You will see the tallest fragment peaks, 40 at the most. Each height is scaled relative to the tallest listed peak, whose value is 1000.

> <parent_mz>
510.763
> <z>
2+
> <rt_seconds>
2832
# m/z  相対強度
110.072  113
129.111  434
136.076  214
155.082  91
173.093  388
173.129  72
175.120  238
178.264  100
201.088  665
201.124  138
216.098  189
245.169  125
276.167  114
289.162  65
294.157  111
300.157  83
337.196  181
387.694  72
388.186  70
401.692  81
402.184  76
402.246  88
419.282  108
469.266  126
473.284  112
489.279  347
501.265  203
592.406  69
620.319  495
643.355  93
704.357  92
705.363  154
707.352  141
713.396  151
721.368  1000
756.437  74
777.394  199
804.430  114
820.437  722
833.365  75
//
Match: AEVTMSQVR, very strong, 99%
PTMs: none
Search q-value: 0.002
Source protein: Tryptophan--tRNA ligase (trpS, Q2KD81)
Measured neutral mass: 1019.511 Da
Residues the ladder does not order: A1-E2, Q7-V8
Peak annotations: {"y1 +R": 175.12, "y3 +QV": 402.25, "y4 +S": 489.28, "y5 +M": 620.32, "y6 +T": 721.37, "y7 +V": 820.44, "b2 +AE": 201.09, "b3 +V": 300.16, "a2": 173.09, "int VT-CO": 173.13, "int VT": 201.12, "int SQ": 216.10}

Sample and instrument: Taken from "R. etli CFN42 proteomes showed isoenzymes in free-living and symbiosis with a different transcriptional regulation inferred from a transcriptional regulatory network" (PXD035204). Material from Rhizobium etli CFN 42 was analysed. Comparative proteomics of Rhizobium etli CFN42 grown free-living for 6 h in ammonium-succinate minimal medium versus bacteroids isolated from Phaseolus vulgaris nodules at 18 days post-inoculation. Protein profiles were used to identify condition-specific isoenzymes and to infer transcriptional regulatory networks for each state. Proteolysis: trypsin. The fragmentation method was HCD, and the measurements were made on LTQ.